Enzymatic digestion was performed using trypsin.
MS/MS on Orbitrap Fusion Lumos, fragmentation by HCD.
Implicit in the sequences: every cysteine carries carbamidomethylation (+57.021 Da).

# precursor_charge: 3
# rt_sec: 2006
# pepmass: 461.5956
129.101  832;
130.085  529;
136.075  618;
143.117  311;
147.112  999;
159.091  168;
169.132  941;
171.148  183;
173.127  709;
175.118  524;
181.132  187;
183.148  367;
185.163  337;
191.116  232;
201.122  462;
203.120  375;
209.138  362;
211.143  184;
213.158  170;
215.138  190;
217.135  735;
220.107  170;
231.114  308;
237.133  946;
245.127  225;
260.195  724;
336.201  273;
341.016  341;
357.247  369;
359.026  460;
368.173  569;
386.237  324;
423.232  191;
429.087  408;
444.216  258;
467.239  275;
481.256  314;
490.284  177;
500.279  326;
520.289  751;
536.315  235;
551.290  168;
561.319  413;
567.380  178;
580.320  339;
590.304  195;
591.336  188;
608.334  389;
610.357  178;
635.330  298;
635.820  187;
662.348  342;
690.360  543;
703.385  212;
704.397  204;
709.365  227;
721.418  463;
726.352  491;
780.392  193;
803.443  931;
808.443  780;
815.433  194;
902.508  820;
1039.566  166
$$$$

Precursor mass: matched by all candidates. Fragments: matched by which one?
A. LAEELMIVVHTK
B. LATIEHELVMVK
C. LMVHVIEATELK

The answer is C, LMVHVIEATELK.

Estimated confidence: very strong, 99%
Peak identities: 129.101 -> y1-H2O, 130.085 -> y1-NH3, 147.112 -> y1, 217.135 -> a2, 237.133 -> y4-NH3++, 245.127 -> b2, 260.195 -> y2, 336.201 -> internal-VHV, 368.173 -> internal-MVH, 467.239 -> internal-MVHV, 481.256 -> b4, 490.284 -> y4, 520.289 -> y9++, 561.319 -> y5, 580.320 -> b5, 690.360 -> y6, 803.443 -> y7, 902.508 -> y8, 1039.566 -> y9